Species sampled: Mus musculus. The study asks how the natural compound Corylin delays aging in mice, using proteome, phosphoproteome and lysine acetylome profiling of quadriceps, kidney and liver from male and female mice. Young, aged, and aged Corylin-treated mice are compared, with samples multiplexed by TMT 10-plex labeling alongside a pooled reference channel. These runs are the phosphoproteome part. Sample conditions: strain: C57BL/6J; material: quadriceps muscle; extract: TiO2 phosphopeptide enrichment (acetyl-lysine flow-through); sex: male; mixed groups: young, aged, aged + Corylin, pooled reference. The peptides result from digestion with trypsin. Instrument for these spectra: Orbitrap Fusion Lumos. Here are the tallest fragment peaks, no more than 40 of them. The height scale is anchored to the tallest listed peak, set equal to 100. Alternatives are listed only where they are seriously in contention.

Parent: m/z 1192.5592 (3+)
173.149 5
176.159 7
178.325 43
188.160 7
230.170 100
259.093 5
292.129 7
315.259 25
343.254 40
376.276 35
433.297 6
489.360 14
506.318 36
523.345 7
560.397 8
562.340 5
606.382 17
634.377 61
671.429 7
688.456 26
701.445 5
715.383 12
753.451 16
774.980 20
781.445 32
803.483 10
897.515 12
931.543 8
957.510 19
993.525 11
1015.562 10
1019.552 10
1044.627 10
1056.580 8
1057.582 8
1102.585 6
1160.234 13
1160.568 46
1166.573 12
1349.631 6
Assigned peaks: 230.170 whole tag, 634.377 b3, 343.254 b1, 506.318 b2, 376.276 y1, 781.445 b4, 688.456 y4, 315.259 a1, 774.980 y9(2+), 606.382 a3, 753.451 a4, 489.360 y2, 993.525 b6, 803.483 y5, 1044.627 y7, 560.397 y3, 931.543 y6, 292.129 YQ internal, 671.429 y4-NH3, 701.445 y8(2+)
Best match: [TMT6plex]-IYQFPDC[Methylthio]DS[Phospho]DEDEDFK[TMT6plex]LQDQALK[TMT6plex] (99%)
Elemental formula: C145[13C]12H239N31[15N]3O54PS2 | Matched intensity: 66% | Backbone bonds with an ion: 14 of 22 | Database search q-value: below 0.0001 | Order not shown by the fragments: P5-D6, C7-D14